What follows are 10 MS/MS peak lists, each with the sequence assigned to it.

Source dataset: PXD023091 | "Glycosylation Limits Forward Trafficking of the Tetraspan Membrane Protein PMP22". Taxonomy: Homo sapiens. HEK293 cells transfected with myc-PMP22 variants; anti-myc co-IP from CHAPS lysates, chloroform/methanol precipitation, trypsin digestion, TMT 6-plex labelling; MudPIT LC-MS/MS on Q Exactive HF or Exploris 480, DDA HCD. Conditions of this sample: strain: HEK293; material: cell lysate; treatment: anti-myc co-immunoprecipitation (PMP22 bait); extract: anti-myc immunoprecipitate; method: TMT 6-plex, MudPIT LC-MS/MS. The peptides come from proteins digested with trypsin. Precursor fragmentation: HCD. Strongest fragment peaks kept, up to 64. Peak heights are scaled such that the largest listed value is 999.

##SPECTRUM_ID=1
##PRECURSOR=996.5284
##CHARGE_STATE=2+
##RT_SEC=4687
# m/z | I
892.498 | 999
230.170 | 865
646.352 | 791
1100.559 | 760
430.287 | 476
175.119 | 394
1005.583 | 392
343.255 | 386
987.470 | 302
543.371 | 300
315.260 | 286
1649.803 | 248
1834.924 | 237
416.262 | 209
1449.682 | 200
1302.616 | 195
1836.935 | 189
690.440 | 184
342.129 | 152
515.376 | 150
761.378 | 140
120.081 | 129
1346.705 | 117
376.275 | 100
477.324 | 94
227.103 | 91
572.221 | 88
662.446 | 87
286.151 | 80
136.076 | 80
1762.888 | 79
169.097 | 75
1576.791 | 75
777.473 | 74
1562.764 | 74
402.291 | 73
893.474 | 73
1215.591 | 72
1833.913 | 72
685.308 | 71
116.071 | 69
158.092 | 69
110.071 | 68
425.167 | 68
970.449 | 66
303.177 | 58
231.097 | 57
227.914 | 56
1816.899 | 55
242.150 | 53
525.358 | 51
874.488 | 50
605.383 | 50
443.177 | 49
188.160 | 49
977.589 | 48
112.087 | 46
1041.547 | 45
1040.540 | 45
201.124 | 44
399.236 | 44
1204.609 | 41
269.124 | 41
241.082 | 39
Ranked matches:
#1 [+229.1629]-LSLFSDLPEDTELQR 99%
Error: +0.4 ppm | Explained intensity: 85% | Cleavages seen: 12 of 14 | Protein: Rhotekin (RTKN, Q9BST9)
Peak annotations: y1 (175.12); y2 (303.18); y3 (416.26); y5 (646.35); y6 (761.38); y8 (987.47); y9 (1100.56); y10 (1215.59); y11 (1302.62); y12 (1449.68); y13 (1562.76); y14 (1649.80); b1 (343.26); b2 (430.29); b3 (543.37); b4 (690.44); b5 (777.47); b6 (892.50); b7 (1005.58); b10 (1346.71); b12 (1576.79); y1-NH3 (158.09); y2-NH3 (286.15); y3-NH3 (399.24); y8-NH3 (970.45); b3-H2O (525.36); b6-H2O (874.49); a1 (315.26); a2 (402.29); a3 (515.38); a4 (662.45); a7 (977.59); SL internal (201.12); PE internal (227.10); TE internal (231.10); LQ internal (242.15); PED internal (342.13); PEDT internal (443.18); PEDTE internal (572.22); PEDTEL internal (685.31); R-NH3 immonium (112.09); F immonium (120.08); intact tag (230.17)

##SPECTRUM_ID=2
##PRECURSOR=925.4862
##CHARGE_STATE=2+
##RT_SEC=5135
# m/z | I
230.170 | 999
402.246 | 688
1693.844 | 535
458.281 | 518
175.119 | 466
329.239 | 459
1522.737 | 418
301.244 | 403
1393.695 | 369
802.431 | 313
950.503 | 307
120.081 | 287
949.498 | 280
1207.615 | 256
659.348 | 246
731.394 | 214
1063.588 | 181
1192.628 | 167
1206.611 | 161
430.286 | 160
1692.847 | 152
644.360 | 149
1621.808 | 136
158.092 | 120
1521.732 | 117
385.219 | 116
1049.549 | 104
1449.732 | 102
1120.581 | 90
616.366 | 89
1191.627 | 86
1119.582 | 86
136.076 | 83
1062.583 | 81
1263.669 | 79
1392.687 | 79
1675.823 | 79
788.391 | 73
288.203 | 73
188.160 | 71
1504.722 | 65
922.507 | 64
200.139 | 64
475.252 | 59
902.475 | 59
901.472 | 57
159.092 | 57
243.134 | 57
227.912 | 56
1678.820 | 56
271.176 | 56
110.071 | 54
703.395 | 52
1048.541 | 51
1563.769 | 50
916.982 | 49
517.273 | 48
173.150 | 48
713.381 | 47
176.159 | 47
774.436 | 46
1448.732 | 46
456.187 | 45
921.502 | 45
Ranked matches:
#1 [+229.1629]-VEWSAFLEAADNLR 99%
Error: +0.3 ppm | Explained intensity: 68% | Cleavages seen: 12 of 13 | Protein: Multifunctional methyltransferase subunit TRM112-like protein (TRMT112, Q9UI30)
Peak annotations: y1 (175.12); y2 (288.20); y3 (402.25); y4 (517.27); y6 (659.35); y7 (788.39); y8 (901.47); y9 (1048.54); y10 (1119.58); y11 (1206.61); y12 (1392.69); y13 (1521.73); b1 (329.24); b2 (458.28); b3 (644.36); b4 (731.39); b5 (802.43); b6 (949.50); b7 (1062.58); b8 (1191.63); b11 (1448.73); y1-NH3 (158.09); y2-NH3 (271.18); y3-NH3 (385.22); b4-H2O (713.38); a1 (301.24); a2 (430.29); a3 (616.37); a4 (703.40); a5 (774.44); a6 (921.50); LE internal (243.13); F immonium (120.08); W immonium (159.09); intact tag (230.17); y8+i (902.48); b6+i (950.50); y10+i (1120.58)

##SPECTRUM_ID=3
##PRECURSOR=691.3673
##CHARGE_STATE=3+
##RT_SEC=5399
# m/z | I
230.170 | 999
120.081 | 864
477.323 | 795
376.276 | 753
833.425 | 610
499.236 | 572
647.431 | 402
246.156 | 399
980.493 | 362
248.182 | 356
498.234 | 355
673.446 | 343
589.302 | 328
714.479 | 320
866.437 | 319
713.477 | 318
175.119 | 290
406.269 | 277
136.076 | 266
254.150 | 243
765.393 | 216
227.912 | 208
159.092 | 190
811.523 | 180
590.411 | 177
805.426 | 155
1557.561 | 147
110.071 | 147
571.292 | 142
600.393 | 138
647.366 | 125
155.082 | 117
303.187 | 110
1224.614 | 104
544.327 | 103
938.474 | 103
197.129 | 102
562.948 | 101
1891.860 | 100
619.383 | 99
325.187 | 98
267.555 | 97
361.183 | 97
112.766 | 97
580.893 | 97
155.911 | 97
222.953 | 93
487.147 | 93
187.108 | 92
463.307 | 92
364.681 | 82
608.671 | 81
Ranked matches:
#1 [+229.1629]-EETPFFLLTGYALDAR 99%
Error: -1.4 ppm | Explained intensity: 39% | Cleavages seen: 8 of 15 | Protein: Desmoglein-2 (DSG2, Q14126)
Peak annotations: y1 (175.12); y2 (246.16); y3 (361.18); y7 (765.39); y8 (866.44); b3 (589.30); b5 (833.43); b6 (980.49); b3-H2O (571.29); a5 (805.43); F immonium (120.08); Y immonium (136.08); intact tag (230.17)

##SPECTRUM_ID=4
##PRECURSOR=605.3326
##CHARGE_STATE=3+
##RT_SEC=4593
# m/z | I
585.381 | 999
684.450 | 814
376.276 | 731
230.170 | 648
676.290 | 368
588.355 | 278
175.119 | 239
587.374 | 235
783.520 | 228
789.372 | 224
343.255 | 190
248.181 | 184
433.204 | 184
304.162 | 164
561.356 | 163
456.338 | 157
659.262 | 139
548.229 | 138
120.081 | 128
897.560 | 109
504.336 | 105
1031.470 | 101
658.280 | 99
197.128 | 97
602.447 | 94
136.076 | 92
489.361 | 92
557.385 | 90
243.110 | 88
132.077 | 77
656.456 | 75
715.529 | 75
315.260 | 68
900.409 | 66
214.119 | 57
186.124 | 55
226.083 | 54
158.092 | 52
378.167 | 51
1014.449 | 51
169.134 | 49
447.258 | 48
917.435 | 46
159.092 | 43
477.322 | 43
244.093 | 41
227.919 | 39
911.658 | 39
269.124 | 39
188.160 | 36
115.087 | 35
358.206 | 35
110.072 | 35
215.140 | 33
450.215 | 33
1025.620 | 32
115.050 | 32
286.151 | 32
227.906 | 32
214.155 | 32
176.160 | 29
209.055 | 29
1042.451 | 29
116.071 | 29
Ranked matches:
#1 [+229.1629]-ILEVVNQIQDEER 99%
Error: -1.4 ppm | Explained intensity: 64% | Cleavages seen: 12 of 12 | Protein: Endonuclease domain-containing 1 protein (ENDOD1, O94919)
Peak annotations: y1 (175.12); y2 (304.16); y3 (433.20); y4 (548.23); y5 (676.29); y6 (789.37); y7 (917.44); y8 (1031.47); b1 (343.26); b2 (456.34); b3 (585.38); b4 (684.45); b5 (783.52); b6 (897.56); b7 (1025.62); y1-NH3 (158.09); y2-H2O (286.15); y5-H2O (658.28); y5-NH3 (659.26); y7-NH3 (900.41); y7-H2O(2+) (450.22); y8-NH3 (1014.45); a1 (315.26); a3 (557.39); a4 (656.46); VN-CO internal (186.12); VN internal (214.12); NQ internal (243.11); QD internal (244.09); intact tag (230.17)

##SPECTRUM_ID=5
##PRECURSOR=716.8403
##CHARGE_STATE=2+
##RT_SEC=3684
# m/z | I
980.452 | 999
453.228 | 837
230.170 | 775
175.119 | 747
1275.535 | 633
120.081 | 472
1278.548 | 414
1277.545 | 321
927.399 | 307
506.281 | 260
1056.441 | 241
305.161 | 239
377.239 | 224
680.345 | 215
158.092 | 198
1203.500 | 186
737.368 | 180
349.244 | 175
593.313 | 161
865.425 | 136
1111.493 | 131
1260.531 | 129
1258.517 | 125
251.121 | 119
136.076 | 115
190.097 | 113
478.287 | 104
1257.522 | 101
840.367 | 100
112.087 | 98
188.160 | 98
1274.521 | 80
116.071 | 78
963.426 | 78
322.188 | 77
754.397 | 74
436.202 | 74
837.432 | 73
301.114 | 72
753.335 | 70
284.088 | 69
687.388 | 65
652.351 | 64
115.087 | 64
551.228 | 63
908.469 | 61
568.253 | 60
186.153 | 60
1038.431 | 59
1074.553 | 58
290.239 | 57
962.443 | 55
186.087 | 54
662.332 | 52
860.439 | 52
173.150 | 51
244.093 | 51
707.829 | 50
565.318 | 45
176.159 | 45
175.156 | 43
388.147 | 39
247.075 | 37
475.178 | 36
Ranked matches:
#1 [+229.1629]-FESSGQDMFR 99%
Error: +0.3 ppm | Explained intensity: 70% | Cleavages seen: 9 of 9 | Protein: Thyroid receptor-interacting protein 11 (TRIP11, Q15643)
Peak annotations: y1 (175.12); y2 (322.19); y3 (453.23); y4 (568.25); y6 (753.34); y7 (840.37); y8 (927.40); y9 (1056.44); b1 (377.24); b2 (506.28); b3 (593.31); b4 (680.35); b5 (737.37); b6 (865.43); b7 (980.45); b8 (1111.49); y1-NH3 (158.09); y2-NH3 (305.16); y3-NH3 (436.20); y4-NH3 (551.23); y9-H2O (1038.43); b4-H2O (662.33); b7-H2O (962.44); b7-NH3 (963.43); a1 (349.24); a2 (478.29); a3 (565.32); a4 (652.35); a6 (837.43); p-H2O(2+) (707.83); GQ internal (186.09); QD internal (244.09); DM internal (247.08); GQD internal (301.11); SGQD internal (388.15); R-NH3 immonium (112.09); F immonium (120.08); intact tag (230.17)

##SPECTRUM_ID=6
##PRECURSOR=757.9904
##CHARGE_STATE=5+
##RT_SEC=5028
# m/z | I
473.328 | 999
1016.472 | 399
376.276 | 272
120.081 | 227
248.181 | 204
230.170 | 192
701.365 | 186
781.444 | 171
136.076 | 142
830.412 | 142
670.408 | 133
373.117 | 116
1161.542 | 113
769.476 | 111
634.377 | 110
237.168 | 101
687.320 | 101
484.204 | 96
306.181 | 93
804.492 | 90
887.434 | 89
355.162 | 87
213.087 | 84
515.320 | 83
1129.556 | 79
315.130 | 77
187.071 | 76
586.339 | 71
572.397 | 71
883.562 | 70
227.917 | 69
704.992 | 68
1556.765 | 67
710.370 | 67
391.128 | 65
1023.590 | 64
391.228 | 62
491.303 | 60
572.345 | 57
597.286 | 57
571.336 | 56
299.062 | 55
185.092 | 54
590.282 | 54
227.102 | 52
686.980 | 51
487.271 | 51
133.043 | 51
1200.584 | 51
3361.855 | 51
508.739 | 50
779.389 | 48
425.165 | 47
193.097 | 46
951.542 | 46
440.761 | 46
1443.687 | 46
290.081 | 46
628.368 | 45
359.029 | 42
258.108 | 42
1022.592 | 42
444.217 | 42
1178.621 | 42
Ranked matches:
#1 [+229.1629]-GEAVDEGEIAENLPEQEILIQSVC[+57.0215]ETMVPK[+229.1629] 90%
Error: -0.0 ppm | Explained intensity: 57% | Cleavages seen: 14 of 29 | Protein: Cytoplasmic dynein 1 heavy chain 1 (DYNC1H1, Q14204)
Peak annotations: y1 (376.28); y2 (473.33); y2(2+) (237.17); y3 (572.40); y5 (804.49); b3 (487.27); b4 (586.34); b5 (701.37); b6 (830.41); b7 (887.43); b8 (1016.47); b9 (1129.56); b10 (1200.58); b12 (1443.69); b13 (1556.77); EG internal (187.07); PE internal (227.10); EQ internal (258.11); C[+57.0215]E internal (290.08); AEN internal (315.13); PEQ internal (355.16); C[+57.0215]ET-H2O internal (373.12); C[+57.0215]ET internal (391.13); PEQE internal (484.20); PEQEI internal (597.29); PEQEIL internal (710.37); C(cam) immonium (133.04); intact tag (230.17)

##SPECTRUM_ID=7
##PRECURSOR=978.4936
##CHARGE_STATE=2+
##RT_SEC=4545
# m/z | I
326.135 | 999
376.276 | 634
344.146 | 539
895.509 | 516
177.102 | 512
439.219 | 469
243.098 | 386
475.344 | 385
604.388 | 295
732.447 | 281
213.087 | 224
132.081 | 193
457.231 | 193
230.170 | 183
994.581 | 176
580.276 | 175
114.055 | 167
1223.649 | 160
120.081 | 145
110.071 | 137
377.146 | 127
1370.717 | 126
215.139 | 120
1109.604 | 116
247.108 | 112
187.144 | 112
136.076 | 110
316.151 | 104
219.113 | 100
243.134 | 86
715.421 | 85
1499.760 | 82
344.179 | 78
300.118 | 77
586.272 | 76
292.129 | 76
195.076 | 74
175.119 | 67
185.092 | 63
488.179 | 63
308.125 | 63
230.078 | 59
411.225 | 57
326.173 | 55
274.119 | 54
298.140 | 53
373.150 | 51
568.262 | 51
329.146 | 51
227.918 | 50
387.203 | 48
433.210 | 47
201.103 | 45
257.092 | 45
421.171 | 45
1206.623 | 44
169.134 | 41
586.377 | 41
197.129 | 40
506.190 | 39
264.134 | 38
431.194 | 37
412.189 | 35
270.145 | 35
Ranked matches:
#1 [+42.0106]-AETLEFNDVYQEVK[+229.1629] 99%
Error: -0.0 ppm | Explained intensity: 75% | Cleavages seen: 13 of 13 | Protein: FACT complex subunit SSRP1 (SSRP1, Q08945)
Peak annotations: y1 (376.28); y2 (475.34); y3 (604.39); y4 (732.45); y5 (895.51); y6 (994.58); y7 (1109.60); y8 (1223.65); y9 (1370.72); y10 (1499.76); b1 (114.06); b2 (243.10); b3 (344.15); b4 (457.23); b5 (586.27); y3-H2O (586.38); y4-NH3 (715.42); y8-NH3 (1206.62); b3-H2O (326.14); b4-H2O (439.22); b5-H2O (568.26); a3 (316.15); TL-CO internal (187.14); TL-H2O internal (197.13); TL internal (215.14); ND internal (230.08); LE internal (243.13); YQ-CO internal (264.13); YQ internal (292.13); ETL-H2O internal (326.17); NDV internal (329.15); ETL internal (344.18); FND internal (377.15); YQE internal (421.17); EFND internal (506.19); F immonium (120.08); Y immonium (136.08); intact tag (230.17)

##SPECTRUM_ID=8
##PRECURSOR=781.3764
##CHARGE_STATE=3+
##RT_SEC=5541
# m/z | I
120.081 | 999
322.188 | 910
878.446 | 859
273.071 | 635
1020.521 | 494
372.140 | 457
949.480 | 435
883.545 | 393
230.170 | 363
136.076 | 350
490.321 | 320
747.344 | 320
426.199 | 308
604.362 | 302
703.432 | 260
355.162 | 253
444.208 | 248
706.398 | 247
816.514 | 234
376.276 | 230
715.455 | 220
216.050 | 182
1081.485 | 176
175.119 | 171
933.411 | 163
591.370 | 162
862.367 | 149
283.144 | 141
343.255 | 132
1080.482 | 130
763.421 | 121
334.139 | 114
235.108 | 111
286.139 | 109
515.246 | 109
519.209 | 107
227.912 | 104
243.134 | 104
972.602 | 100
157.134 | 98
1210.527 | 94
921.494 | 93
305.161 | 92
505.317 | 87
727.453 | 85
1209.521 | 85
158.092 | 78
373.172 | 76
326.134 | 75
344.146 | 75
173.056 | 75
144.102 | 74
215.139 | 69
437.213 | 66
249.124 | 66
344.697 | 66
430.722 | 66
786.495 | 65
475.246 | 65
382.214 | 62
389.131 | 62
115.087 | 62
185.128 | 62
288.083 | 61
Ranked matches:
#1 [+229.1629]-LFTDGDAALEFADFYDFR 99%
Error: -1.4 ppm | Explained intensity: 58% | Cleavages seen: 16 of 17 | Protein: Cytoplasmic 60S subunit biogenesis factor ZNF622 (ZNF622, Q969S3)
Peak annotations: y1 (175.12); y2 (322.19); y3 (437.21); y5 (747.34); y6 (862.37); y7 (933.41); y8 (1080.48); y9 (1209.52); b1 (343.26); b2 (490.32); b3 (591.37); b4 (706.40); b5 (763.42); b6 (878.45); b7 (949.48); b8 (1020.52); y1-NH3 (158.09); y2-NH3 (305.16); a7 (921.49); AL-CO internal (157.13); DG internal (173.06); AL internal (185.13); LE-CO internal (215.14); LE internal (243.13); FT internal (249.12); DGD internal (288.08); FAD internal (334.14); TDGD internal (389.13); F immonium (120.08); Y immonium (136.08); intact tag (230.17); y9+i (1210.53)

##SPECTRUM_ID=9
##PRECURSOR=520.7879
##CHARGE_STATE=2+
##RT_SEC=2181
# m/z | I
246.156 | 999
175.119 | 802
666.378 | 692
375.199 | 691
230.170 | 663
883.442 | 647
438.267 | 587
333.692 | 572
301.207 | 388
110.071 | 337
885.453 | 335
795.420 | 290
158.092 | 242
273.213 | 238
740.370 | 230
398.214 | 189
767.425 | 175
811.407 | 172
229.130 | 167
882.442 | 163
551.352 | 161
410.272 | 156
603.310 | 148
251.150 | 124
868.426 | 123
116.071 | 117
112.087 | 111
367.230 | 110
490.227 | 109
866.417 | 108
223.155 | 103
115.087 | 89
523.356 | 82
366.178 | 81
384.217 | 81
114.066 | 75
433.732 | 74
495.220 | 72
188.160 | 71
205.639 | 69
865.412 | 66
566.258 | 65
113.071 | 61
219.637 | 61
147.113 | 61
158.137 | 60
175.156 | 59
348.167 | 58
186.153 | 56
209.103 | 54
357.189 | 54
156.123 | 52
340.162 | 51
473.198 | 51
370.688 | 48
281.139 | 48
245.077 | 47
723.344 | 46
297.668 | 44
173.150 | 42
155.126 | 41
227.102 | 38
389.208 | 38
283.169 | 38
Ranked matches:
#1 [+229.1629]-AHLDEAR 99%
Error: -0.1 ppm | Explained intensity: 74% | Cleavages seen: 6 of 6 | Protein: E3 ubiquitin-protein ligase BRE1A (RNF20, Q5VTR2)
Peak annotations: y1 (175.12); y2 (246.16); y3 (375.20); y4 (490.23); y5 (603.31); y6 (740.37); y6(2+) (370.69); b1 (301.21); b2 (438.27); b3 (551.35); b4 (666.38); b4(2+) (333.69); b5 (795.42); b5(2+) (398.21); b6(2+) (433.73); y1-NH3 (158.09); y2-NH3 (229.13); y3-H2O (357.19); y4-NH3 (473.20); y6-NH3 (723.34); b5-H2O(2+) (389.21); a1 (273.21); a2 (410.27); a3 (523.36); a5 (767.43); HL-CO internal (223.16); DE internal (245.08); HL internal (251.15); HLD internal (366.18); HLDE internal (495.22); H immonium (110.07); R-NH3 immonium (112.09); intact tag (230.17)

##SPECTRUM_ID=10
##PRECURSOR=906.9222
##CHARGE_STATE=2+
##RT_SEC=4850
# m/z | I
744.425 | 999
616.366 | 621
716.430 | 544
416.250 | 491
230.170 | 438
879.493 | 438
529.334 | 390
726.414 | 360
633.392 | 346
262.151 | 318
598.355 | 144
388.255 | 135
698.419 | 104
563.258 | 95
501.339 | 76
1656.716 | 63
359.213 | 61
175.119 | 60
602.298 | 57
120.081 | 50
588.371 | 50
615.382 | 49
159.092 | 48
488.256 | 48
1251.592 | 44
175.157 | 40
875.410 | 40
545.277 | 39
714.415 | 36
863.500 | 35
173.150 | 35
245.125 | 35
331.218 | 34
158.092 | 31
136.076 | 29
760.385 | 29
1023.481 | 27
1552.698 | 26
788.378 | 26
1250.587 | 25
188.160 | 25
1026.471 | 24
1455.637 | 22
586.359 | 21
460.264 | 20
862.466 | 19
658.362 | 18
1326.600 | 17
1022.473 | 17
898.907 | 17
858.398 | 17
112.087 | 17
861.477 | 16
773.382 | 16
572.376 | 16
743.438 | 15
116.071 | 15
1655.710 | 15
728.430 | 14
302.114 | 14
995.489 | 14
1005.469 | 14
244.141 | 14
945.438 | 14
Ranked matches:
#1 [+229.1629]-EENWSFLDWDSR 90%
Error: -1.1 ppm | Explained intensity: 21% | Cleavages seen: 9 of 11 | Protein: Msx2-interacting protein (SPEN, Q96T58)
Peak annotations: y1 (175.12); y2 (262.15); y4 (563.26); b1 (359.21); b2 (488.26); b3 (602.30); b4 (788.38); b5 (875.41); b6 (1022.47); b8 (1250.59); y1-NH3 (158.09); y2-H2O (244.14); y2-NH3 (245.13); a1 (331.22); a2 (460.26); a4 (760.39); R-NH3 immonium (112.09); F immonium (120.08); W immonium (159.09); intact tag (230.17)